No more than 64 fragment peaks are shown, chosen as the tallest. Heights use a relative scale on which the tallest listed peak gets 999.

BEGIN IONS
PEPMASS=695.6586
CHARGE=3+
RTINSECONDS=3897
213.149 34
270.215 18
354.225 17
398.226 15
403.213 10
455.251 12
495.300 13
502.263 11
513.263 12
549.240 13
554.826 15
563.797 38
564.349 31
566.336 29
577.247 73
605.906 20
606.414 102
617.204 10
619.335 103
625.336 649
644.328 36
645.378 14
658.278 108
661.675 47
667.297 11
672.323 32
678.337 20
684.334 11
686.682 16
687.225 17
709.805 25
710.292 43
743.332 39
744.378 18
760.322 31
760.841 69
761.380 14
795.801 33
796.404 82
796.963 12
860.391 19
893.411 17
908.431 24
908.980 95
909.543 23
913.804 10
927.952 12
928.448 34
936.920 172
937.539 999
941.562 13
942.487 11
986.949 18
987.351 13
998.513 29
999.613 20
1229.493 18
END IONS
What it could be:
1) IVGPQATGETC(+57.02)DIVMDHGGK (prob. 90%)
Modifications: carbamidomethylation on C11 | Calculated mass: 2083.9667 Da | Error: -6.1 ppm | Share of listed intensity explained: 11% | Protein: ferredoxin--NADP(+) reductase (AB1Y20_018307, A0AB34JQG2) | Location: 88-107
Assignments: 936.92 = y18 2+ | 743.33 = y7 | 760.32 = y14 2+ | 566.34 = b6 | 709.81 = y13 2+ | 908.43 = y17 2+ | 398.23 = y4 | 495.30 = b5 | 513.26 = y5 | 927.95 = y18-H2O 2+

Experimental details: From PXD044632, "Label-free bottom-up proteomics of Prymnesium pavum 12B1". Taxonomy: Prymnesium parvum. Experimental condition: strain: 12B1; material: lyophilized cell pellet; extract: tryptic peptides (urea/SDS lysate). enzyme=trypsin. Fragmentation by CID; spectra measured on Orbitrap Fusion.